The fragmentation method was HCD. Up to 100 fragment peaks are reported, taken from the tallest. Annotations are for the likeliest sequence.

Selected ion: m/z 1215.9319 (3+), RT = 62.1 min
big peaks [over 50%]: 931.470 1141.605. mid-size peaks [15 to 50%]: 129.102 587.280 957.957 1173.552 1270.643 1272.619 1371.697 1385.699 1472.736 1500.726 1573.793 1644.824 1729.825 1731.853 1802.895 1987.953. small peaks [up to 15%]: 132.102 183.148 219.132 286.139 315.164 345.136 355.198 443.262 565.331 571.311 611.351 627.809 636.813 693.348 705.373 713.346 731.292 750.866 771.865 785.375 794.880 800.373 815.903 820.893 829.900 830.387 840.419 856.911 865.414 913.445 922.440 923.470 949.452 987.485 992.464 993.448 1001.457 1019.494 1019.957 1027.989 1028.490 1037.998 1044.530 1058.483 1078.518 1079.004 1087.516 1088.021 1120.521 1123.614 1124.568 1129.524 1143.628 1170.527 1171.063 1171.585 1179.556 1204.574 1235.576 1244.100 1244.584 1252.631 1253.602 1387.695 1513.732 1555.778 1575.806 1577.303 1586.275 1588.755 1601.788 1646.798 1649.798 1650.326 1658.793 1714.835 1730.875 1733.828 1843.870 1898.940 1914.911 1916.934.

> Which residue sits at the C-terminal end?
Leucine or isoleucine [L/I].

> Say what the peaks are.
132.102 is y1 +L; 219.132 is y2 +S; 705.373 is y6; 931.470 is y8 +PE; 1141.605 is y10 +PL; 571.311 is y10++; 1270.643 is y11 +E; 1371.697 is y12 +T; 1472.736 is y13 +T; 1573.793 is y14 +T; 1644.824 is y15 +A; 1731.853 is y16 +S; 1802.895 is y17 +A; 1916.934 is y18 +N; 1987.953 is y19 +A; 315.164 is b4; 443.262 is b5 +K; 611.351 is b7 +PA; 840.419 is b10 +GGD; 987.485 is b11 +F; 1173.552 is b13 +GE; 587.280 is b13++; 1272.619 is b14 +V; 636.813 is b14++; 1385.699 is b15 +L; 693.348 is b15++; 1500.726 is b16 +N[Deamidated]; 750.866 is b16++; 1658.793 is b18 +SA; 829.900 is b18++; 1729.825 is b19 +A; 865.414 is b19++; 1843.870 is b20 +N; 922.440 is b20++; 1914.911 is b21 +A; 957.957 is b21++; 1087.516 is b24++ +SAT; 1649.798 is b34++; 913.445 is y8-H2O; 1124.568 is y10-NH3; 1252.631 is y11-H2O; 1555.778 is y14-H2O; 1714.835 is y16-NH3; 1898.940 is y18-H2O; 627.809 is b14-H2O++; 785.375 is b17-H2O++; 820.893 is b18-H2O++; 856.911 is b19-NH3++; 949.452 is b21-NH3++; 992.464 is b22-H2O++; 1027.989 is b23-H2O++; 1028.490 is b23-NH3++; 1078.518 is b24-H2O++; 1079.004 is b24-NH3++; 1129.524 is b25-NH3++; 1179.556 is b26-H2O++; 1244.584 is b27-NH3++; 129.102 is a2; 286.139 is int GEV; 345.136 is int QES; 355.198 is int PEK; 565.331 is int PLPEK; 713.346 is int PEKTQE; 1088.021 is b24++ isotope

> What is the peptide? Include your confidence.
{"VGGTKPAGGDFGEVLN[Deamidated]SAANASATTTEPLPEKTQESL": "very strong, 99%"}

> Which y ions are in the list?
y1, y2, y6, y8, y10, y11, y12, y13, y14, y15, y16, y17, y18 and y19.

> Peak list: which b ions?
b4, b5, b7, b10, b11, b13, b14, b15, b16, b18, b19, b20, b21, b24 and b34.